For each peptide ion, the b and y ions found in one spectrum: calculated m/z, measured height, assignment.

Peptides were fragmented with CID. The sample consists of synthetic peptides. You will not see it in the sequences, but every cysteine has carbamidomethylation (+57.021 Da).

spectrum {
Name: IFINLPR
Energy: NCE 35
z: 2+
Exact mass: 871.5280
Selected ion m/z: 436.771
m/e,norm. int.,annotation
759.451,861,y6
698.424,277,b6
612.383,10000,y5
601.371,702,b5
499.299,3198,y4
488.287,1794,b4
385.256,1399,y3
374.244,886,b3
306.695,584,y5^2
272.172,1036,y2
261.160,4004,b2
250.153,21,y4^2
175.119,1082,y1
}

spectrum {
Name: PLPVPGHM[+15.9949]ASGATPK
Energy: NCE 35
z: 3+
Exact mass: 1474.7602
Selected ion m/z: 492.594
m/e,norm. int.,annotation
1069.510,56,y11
972.457,3,y10
916.471,21,b9
845.434,33,b8
778.376,29,y8
698.398,13,b7
689.861,100,y14^2
665.335,9,b14^2
633.319,10000,y13^2
631.341,66,y7
616.808,9,b13^2
584.793,46,y12^2
566.284,16,b12^2
561.340,20,b6
560.304,48,y6
535.258,1171,y11^2
530.766,4,b11^2
504.318,13,b5
502.255,15,b10^2
486.732,219,y10^2
473.272,102,y5
458.221,18,y9^2
416.250,99,y4
407.265,125,b4
389.692,19,y8^2
349.703,31,b7^2
345.213,10,y3
316.174,17,y7^2
308.197,23,b3
244.166,23,y2
211.144,978,b2
173.110,5,y3^2
147.113,10,y1
}

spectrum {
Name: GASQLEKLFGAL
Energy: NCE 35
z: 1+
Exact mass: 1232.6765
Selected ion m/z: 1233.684
m/e,norm. int.,annotation
1105.625,141,y10
1102.589,4175,b11
1031.552,1426,b10
974.531,6558,b9
890.535,866,y8
827.462,10000,b8
777.451,626,y7
714.378,1238,b7
648.408,2369,y6
586.283,2219,b6
457.241,611,b5
407.229,190,y4
}

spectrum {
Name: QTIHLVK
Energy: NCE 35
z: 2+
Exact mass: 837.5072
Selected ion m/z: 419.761
m/e,norm. int.,annotation
710.456,3652,y6
692.409,9800,b6
609.408,10000,y5
593.341,2583,b5
496.324,8501,y4
480.257,902,b4
359.265,4365,y3
355.732,1233,y6^2
343.198,696,b3
297.174,92,b5^2
248.666,784,y4^2
246.181,4309,y2
240.632,464,b4^2
230.114,3652,b2
147.113,6323,y1
}

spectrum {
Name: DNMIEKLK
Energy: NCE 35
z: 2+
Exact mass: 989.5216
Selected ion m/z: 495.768
m/e,norm. int.,annotation
875.502,25,y7
844.423,2708,b7
761.459,5962,y6
731.339,698,b6
630.419,9536,y5
603.244,1140,b5
517.334,5962,y4
474.202,1829,b4
438.255,10000,y7^2
388.292,2766,y3
381.233,1421,y6^2
366.173,153,b6^2
361.118,4006,b3
260.197,1583,y2
259.171,130,y4^2
230.077,5361,b2
147.113,695,y1
}

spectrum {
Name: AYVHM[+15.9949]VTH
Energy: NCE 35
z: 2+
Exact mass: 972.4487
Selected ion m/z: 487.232
m/e,norm. int.,annotation
818.387,4004,b7
739.356,3657,y6
717.339,1559,b6
640.287,8013,y5
618.270,941,b5
503.228,3025,y4
471.235,2428,b4
451.713,2932,y7^2
370.181,10000,y6^2
359.173,34,b6^2
356.193,891,y3
334.176,1062,b3
320.647,3528,y5^2
257.124,1201,y2
252.118,24,y4^2
236.121,539,b4^2
235.108,4924,b2
156.077,2925,y1
}

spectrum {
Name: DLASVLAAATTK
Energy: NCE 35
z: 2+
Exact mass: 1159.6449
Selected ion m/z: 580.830
m/e,norm. int.,annotation
1045.625,5,y11
1014.547,238,b11
932.541,4060,y10
913.499,1076,b10
861.504,4089,y9
812.451,4177,b9
774.472,2529,y8
741.414,3672,b8
675.404,10000,y7
670.377,3293,b7
599.340,2578,b6
562.320,9414,y6
523.316,91,y11^2
491.282,5215,y5
486.256,2305,b5
466.774,688,y10^2
431.256,52,y9^2
420.245,5015,y4
387.187,1344,b4
349.208,4741,y3
338.205,25,y7^2
300.155,1504,b3
248.160,608,y2
229.118,1646,b2
}

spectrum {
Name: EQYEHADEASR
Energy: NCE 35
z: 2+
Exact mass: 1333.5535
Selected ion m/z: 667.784
m/e,norm. int.,annotation
1160.449,282,b10
1077.460,4788,y9
1073.417,530,b9
1002.380,1238,b8
914.396,4194,y8
873.337,2451,b7
785.354,10000,y7
758.310,1512,b6
687.273,1304,b5
648.295,6606,y6
603.263,1797,y10^2
577.258,4331,y5
550.214,479,b4
539.233,7720,y9^2
462.231,4878,y4
457.702,583,y8^2
437.172,40,b7^2
421.172,416,b3
393.180,2498,y7^2
333.188,1958,y3
262.151,563,y2
258.108,788,b2
}

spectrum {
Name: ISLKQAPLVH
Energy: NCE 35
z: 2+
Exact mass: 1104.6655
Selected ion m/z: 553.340
m/e,norm. int.,annotation
992.589,235,y9
950.603,10000,b9
905.557,568,y8
851.535,1560,b8
792.473,1415,y7
738.451,204,b7
664.378,2352,y6
641.398,2054,b6
570.361,1170,b5
536.319,2842,y5
496.798,3250,y9^2
475.805,151,b9^2
465.282,3188,y4
453.282,2837,y8^2
442.302,634,b4
426.271,149,b8^2
396.740,1172,y7^2
369.729,134,b7^2
368.229,186,y3
321.203,4,b6^2
314.207,90,b3
255.145,905,y2
201.123,205,b2
156.077,558,y1
}

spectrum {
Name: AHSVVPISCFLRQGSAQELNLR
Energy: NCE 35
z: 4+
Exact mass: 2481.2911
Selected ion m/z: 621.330
m/e,norm. int.,annotation
1115.580,210,y10
1098.540,274,b10
1098.055,73,b20^2
1044.555,38,y18^2
987.522,132,y9
984.491,1141,b18^2
951.472,208,b9
946.494,40,y16^2
930.500,122,y8
919.970,1735,b17^2
889.952,1230,y15^2
855.941,4836,b16^2
843.468,840,y7
820.422,5381,b15^2
804.425,50,y21^3
791.441,314,b8
776.906,3079,b14^2
772.431,3491,y6
770.067,1766,b21^3
766.421,1191,y13^2
758.739,545,y20^3
748.396,1506,b13^2
732.372,537,b20^3
729.728,203,y19^3
704.409,966,b7
696.705,135,y18^3
694.358,2080,b19^3
692.886,1266,y12^2
684.366,2622,b12^2
656.663,10000,b18^3
644.373,6265,y5
636.344,920,y11^2
631.332,21,y16^3
613.649,750,b17^3
606.316,2496,b11^2
593.637,1691,y15^3
591.325,492,b6
570.963,1517,b16^3
564.626,555,y14^3
558.294,894,y10^2
549.774,1560,b10^2
547.284,2118,b15^3
518.273,1903,b14^3
515.330,7188,y4
511.283,422,y13^3
499.266,802,b13^3
494.272,1011,b5
494.265,1011,y9^2
476.239,616,b9^2
465.754,736,y8^2
462.260,214,y12^3
456.580,515,b12^3
424.565,89,y11^3
422.238,964,y7^2
402.246,3596,y3
396.224,443,b8^2
395.204,78,b4
386.719,1415,y6^2
352.708,361,b7^2
322.690,285,y5^2
296.166,641,b6^2
296.135,641,b3
288.203,544,y2
258.169,490,y4^2
209.103,183,b2
201.627,19,y3^2
198.106,59,b4^2
175.119,51,y1
}

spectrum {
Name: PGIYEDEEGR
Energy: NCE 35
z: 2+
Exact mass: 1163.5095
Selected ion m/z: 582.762
m/e,norm. int.,annotation
1067.464,2147,y9
1010.443,1848,y8
990.405,41,b9
933.384,831,b8
897.358,10000,y7
804.341,247,b7
734.295,5103,y6
675.298,2164,b6
605.253,2893,y5
560.271,1560,b5
534.236,36,y9^2
505.725,503,y8^2
490.226,3147,y4
449.183,234,y7^2
431.229,1193,b4
361.183,922,y3
303.130,16,y5^2
268.166,2485,b3
232.140,1212,y2
175.119,52,y1
155.081,19,b2
}

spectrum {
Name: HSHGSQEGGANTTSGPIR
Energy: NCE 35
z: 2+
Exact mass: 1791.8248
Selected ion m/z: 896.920
m/e,norm. int.,annotation
1655.773,75,y17
1618.720,175,b17
1568.741,770,y16
1505.636,10,b16
1431.682,2825,y15
1408.584,74,b15
1374.661,967,y14
1351.562,123,b14
1287.629,611,y13
1264.530,147,b13
1163.482,87,b12
1159.570,870,y12
1062.435,181,b11
1030.528,2062,y11
973.506,503,y10
948.392,256,b10
916.485,296,y9
877.355,118,b9
845.448,568,y8
828.390,2996,y17^2
820.333,319,b8
809.864,169,b17^2
784.874,10000,y16^2
763.312,891,b7
731.405,315,y7
704.795,9,b15^2
676.285,6,b14^2
644.318,6,y13^2
634.269,219,b6
632.769,32,b13^2
630.357,424,y6
582.245,16,b12^2
580.289,7,y12^2
529.309,416,y5
506.211,86,b5
442.277,300,y4
419.179,89,b4
385.256,135,y3
362.157,84,b3
}

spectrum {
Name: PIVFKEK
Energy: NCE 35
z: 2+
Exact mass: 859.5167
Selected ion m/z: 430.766
m/e,norm. int.,annotation
763.471,969,y6
714.419,1267,b6
650.387,10000,y5
585.376,363,b5
551.319,2455,y4
457.281,352,b4
404.250,548,y3
382.239,307,y6^2
357.713,409,b6^2
310.213,1444,b3
293.192,172,b5^2
276.163,449,y4^2
276.155,449,y2
211.144,4387,b2
147.113,709,y1
}

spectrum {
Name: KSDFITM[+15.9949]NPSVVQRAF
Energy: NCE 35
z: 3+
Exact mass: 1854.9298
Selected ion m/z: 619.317
m/e,norm. int.,annotation
1335.661,64,b12
1236.593,409,b11
1137.525,352,b10
1017.548,335,y9
953.440,2446,b8
903.505,1048,y8
864.425,110,y15^2
845.933,10000,b15^2
839.397,737,b7
820.909,284,y14^2
810.414,1247,b14^2
806.452,845,y7
763.395,107,y13^2
732.364,1775,b13^2
719.420,5044,y6
692.361,394,b6
689.861,166,y12^2
668.334,3174,b12^2
633.319,1592,y11^2
620.352,351,y5
591.314,2666,b5
582.795,468,y10^2
569.266,3845,b10^2
525.750,790,b9^2
521.283,5088,y4
509.277,372,y9^2
478.230,599,b4
477.223,1043,b8^2
452.256,3752,y8^2
420.202,131,b7^2
393.224,1891,y3
360.214,716,y6^2
346.684,11,b6^2
331.161,125,b3
310.679,819,y5^2
296.160,29,b5^2
261.145,149,y4^2
237.123,223,y2
216.134,49,b2
197.116,3,y3^2
}